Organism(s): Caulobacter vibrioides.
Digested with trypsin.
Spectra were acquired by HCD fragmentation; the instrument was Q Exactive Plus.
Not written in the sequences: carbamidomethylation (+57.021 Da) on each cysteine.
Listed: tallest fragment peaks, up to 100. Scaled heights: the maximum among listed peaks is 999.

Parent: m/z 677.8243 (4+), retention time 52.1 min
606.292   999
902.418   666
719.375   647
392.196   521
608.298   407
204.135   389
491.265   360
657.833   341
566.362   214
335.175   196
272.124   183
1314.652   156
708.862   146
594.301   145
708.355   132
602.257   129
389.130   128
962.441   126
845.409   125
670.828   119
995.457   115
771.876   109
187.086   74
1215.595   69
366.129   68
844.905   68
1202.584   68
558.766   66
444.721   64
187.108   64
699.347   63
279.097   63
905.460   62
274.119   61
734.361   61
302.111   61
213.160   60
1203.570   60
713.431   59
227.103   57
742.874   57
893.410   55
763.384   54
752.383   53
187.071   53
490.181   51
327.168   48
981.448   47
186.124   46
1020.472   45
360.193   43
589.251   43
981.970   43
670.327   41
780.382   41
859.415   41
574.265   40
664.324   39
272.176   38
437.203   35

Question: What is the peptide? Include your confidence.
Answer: YDSVHGRFPGVVTSGEDWIDVGMGK 99%

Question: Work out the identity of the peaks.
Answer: y2-H2O 186.12, int GE 187.07, y2-NH3 187.11, y2 204.14, int DVG 272.12, int DW-CO 274.12, b2 279.10, int DW 302.11, y3 335.18, y7++ 360.19, b3 366.13, int SGED 389.13, y4 392.20, y8-NH3++ 444.72, y5 491.27, b10++ 558.77, a5 574.27, b5 602.26, y6 606.29, b11++ 608.30, b12++ 657.83, b13-H2O++ 699.35, b13++ 708.36, b13++ isotope 708.86, y7 719.38, b14-H2O++ 742.87, b15-NH3++ 771.88, b15++ 780.38, b16++ 844.91, b16++ isotope 845.41, b17-H2O++ 893.41, b17++ 902.42, y8 905.46, b8 962.44, b18++ 995.46, y9 1020.47, b11 1215.60, b12 1314.65

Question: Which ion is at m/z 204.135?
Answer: The identity of the m/z 204.135 peak is y2: the last 2 residues (GK), charge 1+.

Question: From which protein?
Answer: Glyceraldehyde 3-phosphate dehydrogenase (CCNA_03358, A0A0H3CEP3), residues 49 to 73.